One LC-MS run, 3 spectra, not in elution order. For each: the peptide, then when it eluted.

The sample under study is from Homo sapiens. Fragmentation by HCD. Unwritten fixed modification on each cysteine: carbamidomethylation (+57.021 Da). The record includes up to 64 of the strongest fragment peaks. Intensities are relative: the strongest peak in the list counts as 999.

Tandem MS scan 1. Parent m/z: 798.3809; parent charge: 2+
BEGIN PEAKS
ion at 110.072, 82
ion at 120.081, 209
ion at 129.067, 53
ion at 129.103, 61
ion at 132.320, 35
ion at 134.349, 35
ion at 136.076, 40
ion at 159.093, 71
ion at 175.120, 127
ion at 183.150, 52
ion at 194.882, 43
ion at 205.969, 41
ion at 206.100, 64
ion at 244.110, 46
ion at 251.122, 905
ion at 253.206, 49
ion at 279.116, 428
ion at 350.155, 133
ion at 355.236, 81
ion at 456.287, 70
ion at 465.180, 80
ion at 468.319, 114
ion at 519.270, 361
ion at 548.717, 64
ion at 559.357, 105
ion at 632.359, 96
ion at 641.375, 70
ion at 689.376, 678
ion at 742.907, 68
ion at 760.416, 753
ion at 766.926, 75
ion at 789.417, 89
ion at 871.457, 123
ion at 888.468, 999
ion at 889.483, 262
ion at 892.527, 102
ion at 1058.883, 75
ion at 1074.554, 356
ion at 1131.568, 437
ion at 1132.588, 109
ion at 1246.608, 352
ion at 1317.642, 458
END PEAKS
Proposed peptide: MFADGWQAGLGTWR
P(correct): 0.99
Annotation:
BEGIN PEAKS
ion at 110.072, 82 (?)
ion at 120.081, 209 (imm(F))
ion at 129.067, 53 (internal AG)
ion at 129.103, 61 (?)
ion at 132.320, 35 (?)
ion at 134.349, 35 (?)
ion at 136.076, 40 (?)
ion at 159.093, 71 (imm(W))
ion at 175.120, 127 (y1)
ion at 183.150, 52 (?)
ion at 194.882, 43 (?)
ion at 205.969, 41 (?)
ion at 206.100, 64 (?)
ion at 244.110, 46 (internal GW)
ion at 251.122, 905 (a2)
ion at 253.206, 49 (?)
ion at 279.116, 428 (b2)
ion at 350.155, 133 (b3)
ion at 355.236, 81 (?)
ion at 456.287, 70 (?)
ion at 465.180, 80 (b4)
ion at 468.319, 114 (?)
ion at 519.270, 361 (y4)
ion at 548.717, 64 (?)
ion at 559.357, 105 (?)
ion at 632.359, 96 (y5)
ion at 641.375, 70 (?)
ion at 689.376, 678 (y6)
ion at 742.907, 68 (?)
ion at 760.416, 753 (y7)
ion at 766.926, 75 (?)
ion at 789.417, 89 (?)
ion at 871.457, 123 (y8-NH3)
ion at 888.468, 999 (y8)
ion at 889.483, 262 (?)
ion at 892.527, 102 (?)
ion at 1058.883, 75 (?)
ion at 1074.554, 356 (y9)
ion at 1131.568, 437 (y10)
ion at 1132.588, 109 (?)
ion at 1246.608, 352 (y11)
ion at 1317.642, 458 (y12)
END PEAKS
Eluted at 59.2 min

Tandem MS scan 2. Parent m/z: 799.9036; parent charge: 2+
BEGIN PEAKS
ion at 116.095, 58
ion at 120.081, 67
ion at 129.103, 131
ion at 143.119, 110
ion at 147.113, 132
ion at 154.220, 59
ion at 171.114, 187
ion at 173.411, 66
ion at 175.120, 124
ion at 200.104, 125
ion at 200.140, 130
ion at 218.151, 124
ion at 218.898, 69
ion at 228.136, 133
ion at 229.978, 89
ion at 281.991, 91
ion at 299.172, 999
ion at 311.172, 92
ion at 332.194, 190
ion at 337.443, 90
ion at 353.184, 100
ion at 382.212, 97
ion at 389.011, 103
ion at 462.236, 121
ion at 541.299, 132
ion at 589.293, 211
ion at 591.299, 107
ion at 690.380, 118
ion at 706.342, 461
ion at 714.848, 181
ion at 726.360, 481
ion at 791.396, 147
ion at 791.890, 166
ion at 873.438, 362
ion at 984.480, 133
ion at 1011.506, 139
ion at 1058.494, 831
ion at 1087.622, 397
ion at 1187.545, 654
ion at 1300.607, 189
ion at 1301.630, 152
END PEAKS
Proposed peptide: VAQLEGQFHQENAK
P(correct): 0.99
Annotation:
BEGIN PEAKS
ion at 116.095, 58 (?)
ion at 120.081, 67 (imm(F))
ion at 129.103, 131 (y1-H2O)
ion at 143.119, 110 (a2)
ion at 147.113, 132 (y1)
ion at 154.220, 59 (?)
ion at 171.114, 187 (b2)
ion at 173.411, 66 (?)
ion at 175.120, 124 (?)
ion at 200.104, 125 (internal AQ)
ion at 200.140, 130 (y2-H2O)
ion at 218.151, 124 (y2)
ion at 218.898, 69 (?)
ion at 228.136, 133 (?)
ion at 229.978, 89 (?)
ion at 281.991, 91 (?)
ion at 299.172, 999 (b3)
ion at 311.172, 92 (?)
ion at 332.194, 190 (y3)
ion at 337.443, 90 (?)
ion at 353.184, 100 (?)
ion at 382.212, 97 (?)
ion at 389.011, 103 (?)
ion at 462.236, 121 (?)
ion at 541.299, 132 (b5)
ion at 589.293, 211 (y5)
ion at 591.299, 107 (?)
ion at 690.380, 118 (?)
ion at 706.342, 461 (y12-NH3²⁺)
ion at 714.848, 181 (y12²⁺)
ion at 726.360, 481 (y6)
ion at 791.396, 147 (p-NH3²⁺)
ion at 791.890, 166 (?)
ion at 873.438, 362 (b8)
ion at 984.480, 133 (?)
ion at 1011.506, 139 (?)
ion at 1058.494, 831 (y9)
ion at 1087.622, 397 (?)
ion at 1187.545, 654 (y10)
ion at 1300.607, 189 (y11)
ion at 1301.630, 152 (?)
END PEAKS
Eluted at 55.8 min

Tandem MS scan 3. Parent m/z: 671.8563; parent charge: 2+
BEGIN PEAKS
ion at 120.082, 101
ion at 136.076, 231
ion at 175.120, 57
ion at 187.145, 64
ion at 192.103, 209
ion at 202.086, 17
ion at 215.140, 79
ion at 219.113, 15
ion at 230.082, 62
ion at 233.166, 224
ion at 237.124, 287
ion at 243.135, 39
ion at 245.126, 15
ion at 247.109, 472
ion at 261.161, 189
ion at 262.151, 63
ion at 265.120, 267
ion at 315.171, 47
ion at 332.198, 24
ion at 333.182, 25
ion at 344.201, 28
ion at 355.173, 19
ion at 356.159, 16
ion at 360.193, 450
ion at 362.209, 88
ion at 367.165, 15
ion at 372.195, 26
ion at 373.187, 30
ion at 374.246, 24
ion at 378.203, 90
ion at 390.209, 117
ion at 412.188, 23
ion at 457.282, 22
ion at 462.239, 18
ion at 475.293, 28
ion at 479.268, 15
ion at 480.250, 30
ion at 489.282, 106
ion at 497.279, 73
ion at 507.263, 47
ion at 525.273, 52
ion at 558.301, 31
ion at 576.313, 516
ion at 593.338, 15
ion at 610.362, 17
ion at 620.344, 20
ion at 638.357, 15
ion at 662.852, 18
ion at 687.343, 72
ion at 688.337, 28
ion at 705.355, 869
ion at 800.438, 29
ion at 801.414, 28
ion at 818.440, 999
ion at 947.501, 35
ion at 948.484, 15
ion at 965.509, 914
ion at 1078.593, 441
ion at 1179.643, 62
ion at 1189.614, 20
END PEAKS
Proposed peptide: YTLFLESVQSR
P(correct): 0.99
Annotation:
BEGIN PEAKS
ion at 120.082, 101 (imm(F))
ion at 136.076, 231 (imm(Y))
ion at 175.120, 57 (y1)
ion at 187.145, 64 (internal TL-CO)
ion at 192.103, 209 (?)
ion at 202.086, 17 (?)
ion at 215.140, 79 (internal TL)
ion at 219.113, 15 (?)
ion at 230.082, 62 (?)
ion at 233.166, 224 (internal LF-CO)
ion at 237.124, 287 (a2)
ion at 243.135, 39 (internal LE)
ion at 245.126, 15 (y2-NH3)
ion at 247.109, 472 (b2-H2O)
ion at 261.161, 189 (internal LF)
ion at 262.151, 63 (y2)
ion at 265.120, 267 (b2)
ion at 315.171, 47 (?)
ion at 332.198, 24 (?)
ion at 333.182, 25 (?)
ion at 344.201, 28 (internal TLF-H2O)
ion at 355.173, 19 (?)
ion at 356.159, 16 (?)
ion at 360.193, 450 (b3-H2O)
ion at 362.209, 88 (internal TLF)
ion at 367.165, 15 (?)
ion at 372.195, 26 (?)
ion at 373.187, 30 (y3-NH3)
ion at 374.246, 24 (internal LFL)
ion at 378.203, 90 (b3)
ion at 390.209, 117 (y3)
ion at 412.188, 23 (?)
ion at 457.282, 22 (?)
ion at 462.239, 18 (?)
ion at 475.293, 28 (internal TLFL)
ion at 479.268, 15 (?)
ion at 480.250, 30 (?)
ion at 489.282, 106 (y4)
ion at 497.279, 73 (a4)
ion at 507.263, 47 (b4-H2O)
ion at 525.273, 52 (b4)
ion at 558.301, 31 (y5-H2O)
ion at 576.313, 516 (y5)
ion at 593.338, 15 (?)
ion at 610.362, 17 (a5)
ion at 620.344, 20 (b5-H2O)
ion at 638.357, 15 (b5)
ion at 662.852, 18 (p-H2O²⁺)
ion at 687.343, 72 (y6-H2O)
ion at 688.337, 28 (?)
ion at 705.355, 869 (y6)
ion at 800.438, 29 (?)
ion at 801.414, 28 (y7-NH3)
ion at 818.440, 999 (y7)
ion at 947.501, 35 (y8-H2O)
ion at 948.484, 15 (y8-NH3)
ion at 965.509, 914 (y8)
ion at 1078.593, 441 (y9)
ion at 1179.643, 62 (y10)
ion at 1189.614, 20 (?)
END PEAKS
Eluted at 60.6 min